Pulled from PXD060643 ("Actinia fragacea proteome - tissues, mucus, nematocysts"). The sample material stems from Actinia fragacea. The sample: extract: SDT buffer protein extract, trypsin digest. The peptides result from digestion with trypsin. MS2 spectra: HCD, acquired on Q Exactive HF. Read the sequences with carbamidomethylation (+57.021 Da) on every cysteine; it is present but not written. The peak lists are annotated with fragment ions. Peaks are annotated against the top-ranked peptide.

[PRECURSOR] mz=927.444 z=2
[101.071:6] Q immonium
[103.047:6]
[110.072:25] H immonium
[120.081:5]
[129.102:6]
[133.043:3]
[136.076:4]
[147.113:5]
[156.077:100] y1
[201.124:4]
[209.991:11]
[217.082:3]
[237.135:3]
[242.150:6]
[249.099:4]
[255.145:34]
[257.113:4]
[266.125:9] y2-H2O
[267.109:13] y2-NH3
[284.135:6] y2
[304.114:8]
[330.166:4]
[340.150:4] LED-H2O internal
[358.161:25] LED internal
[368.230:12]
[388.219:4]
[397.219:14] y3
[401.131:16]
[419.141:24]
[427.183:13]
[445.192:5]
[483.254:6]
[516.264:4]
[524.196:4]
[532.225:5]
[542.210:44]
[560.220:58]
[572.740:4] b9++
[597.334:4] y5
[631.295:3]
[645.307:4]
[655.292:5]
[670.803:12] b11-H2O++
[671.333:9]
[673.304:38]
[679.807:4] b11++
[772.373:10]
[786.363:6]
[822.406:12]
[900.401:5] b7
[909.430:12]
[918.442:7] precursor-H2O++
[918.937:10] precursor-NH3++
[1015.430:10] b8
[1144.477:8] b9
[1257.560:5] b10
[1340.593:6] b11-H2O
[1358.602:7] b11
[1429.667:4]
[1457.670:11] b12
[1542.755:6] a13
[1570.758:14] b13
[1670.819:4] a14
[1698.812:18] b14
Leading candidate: ERNEELEDELTVLQH
Estimated confidence: 0.90
PTMs: none | Elemental formula: C77H124N22O31 | Backbone bonds with an ion: 8 of 14 | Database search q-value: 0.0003